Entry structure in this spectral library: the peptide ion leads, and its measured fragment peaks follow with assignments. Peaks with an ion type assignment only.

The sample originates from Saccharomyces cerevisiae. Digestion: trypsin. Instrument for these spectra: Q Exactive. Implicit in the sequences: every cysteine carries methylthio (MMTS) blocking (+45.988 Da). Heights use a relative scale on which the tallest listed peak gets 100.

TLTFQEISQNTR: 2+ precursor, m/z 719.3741
101.071 17 imm. Q
102.055 11 imm. E
120.080 21 imm. F
175.118 22 y1
187.143 100 a2
197.127 14 b2-H2O
215.138 100 b2
221.128 34 int(TF-CO)
243.132 24 int(EI)
249.122 12 int(TF)
258.107 11 int(QE)
276.133 12 int(FQ)
298.175 29 b3-H2O
316.185 21 b3
390.205 11 y3
518.266 12 y4
605.296 85 y5
847.423 80 y7
958.462 19 y8-NH3
975.481 63 y8
1122.548 49 y9
1223.592 45 y10
Reliability: fairly high